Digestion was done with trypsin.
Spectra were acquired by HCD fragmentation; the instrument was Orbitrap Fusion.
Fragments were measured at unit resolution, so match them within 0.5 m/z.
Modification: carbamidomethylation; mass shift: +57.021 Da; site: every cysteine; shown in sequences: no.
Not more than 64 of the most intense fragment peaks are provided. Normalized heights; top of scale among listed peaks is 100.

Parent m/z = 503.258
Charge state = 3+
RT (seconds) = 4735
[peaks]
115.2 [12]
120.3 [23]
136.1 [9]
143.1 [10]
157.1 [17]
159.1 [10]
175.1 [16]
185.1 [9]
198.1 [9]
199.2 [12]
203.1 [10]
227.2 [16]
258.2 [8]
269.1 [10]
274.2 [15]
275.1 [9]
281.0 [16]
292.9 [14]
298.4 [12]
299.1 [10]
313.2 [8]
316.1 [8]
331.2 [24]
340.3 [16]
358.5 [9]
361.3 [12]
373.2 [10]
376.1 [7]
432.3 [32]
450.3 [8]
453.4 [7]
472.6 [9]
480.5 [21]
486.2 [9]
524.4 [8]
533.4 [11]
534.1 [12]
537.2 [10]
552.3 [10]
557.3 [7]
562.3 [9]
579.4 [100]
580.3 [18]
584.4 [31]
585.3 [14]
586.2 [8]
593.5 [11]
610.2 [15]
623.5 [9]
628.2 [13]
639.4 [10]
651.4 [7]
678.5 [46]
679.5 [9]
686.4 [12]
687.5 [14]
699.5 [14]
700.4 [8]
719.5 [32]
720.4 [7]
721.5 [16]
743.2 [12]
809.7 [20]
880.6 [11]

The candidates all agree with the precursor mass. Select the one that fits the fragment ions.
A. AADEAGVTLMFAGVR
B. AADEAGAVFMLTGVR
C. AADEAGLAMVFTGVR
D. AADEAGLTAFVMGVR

Which one? C, AADEAGLAMVFTGVR. Matching the b and y ions to the spectrum gives 7 for A, 7 for B, 12 for C and 8 for D.

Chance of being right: 0.99
Annotated peaks:
115.2	a2
143.1	b2
157.1	y1-H2O
175.1	y1
258.2	b3
274.2	y2
313.2	y3-H2O
331.2	y3
432.3	y4
579.4	y5
580.3	y5 isotope
628.2	b7
678.5	y6
679.5	y6 isotope
880.6	y8